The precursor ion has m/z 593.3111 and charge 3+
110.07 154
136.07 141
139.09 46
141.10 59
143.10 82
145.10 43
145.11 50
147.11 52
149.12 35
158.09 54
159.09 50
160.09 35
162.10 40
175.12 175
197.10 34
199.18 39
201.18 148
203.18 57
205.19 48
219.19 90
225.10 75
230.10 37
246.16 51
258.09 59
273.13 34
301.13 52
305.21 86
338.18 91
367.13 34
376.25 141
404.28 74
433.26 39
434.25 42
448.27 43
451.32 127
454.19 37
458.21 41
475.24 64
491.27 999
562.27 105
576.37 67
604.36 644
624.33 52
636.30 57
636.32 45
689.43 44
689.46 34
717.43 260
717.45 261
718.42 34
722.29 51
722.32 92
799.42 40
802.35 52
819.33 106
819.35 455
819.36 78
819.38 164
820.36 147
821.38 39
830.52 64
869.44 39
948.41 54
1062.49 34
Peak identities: 110.07 imm H | 136.07 imm Y | 158.09 y(1)-NH3 | 175.12 y(1) | 197.10 internal SH-CO | 225.10 internal SH | 273.13 y(4)-NH3^2 | 301.13 internal HY | 305.21 cleaved tag | 338.18 y(2) | 376.25 b(1) | 458.21 y(3)-NH3 | 475.24 y(3) | 491.27 b(2) | 562.27 y(4) | 576.37 a(3) | 604.36 b(3) | 717.45 b(4) | 722.29 y(5) | 819.36 y(6) | 830.52 b(5) | 948.41 y(7)
Proposed peptides: {"[+304.2054]-ADLLLEPC[+57.0215]SHYR": "99%"}
Modified residues: an iTRAQ 8-plex tag on the N-terminus and carbamidomethylation on C8 | Formula: C71[13C]7H124N21[15N]O23S | Share of listed intensity explained: 53% | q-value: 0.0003 | Order not shown by the fragments: none

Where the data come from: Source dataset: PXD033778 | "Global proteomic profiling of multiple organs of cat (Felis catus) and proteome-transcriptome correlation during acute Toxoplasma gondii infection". Organism: Felis catus. Protease: trypsin. Spectra were acquired on TripleTOF 5600.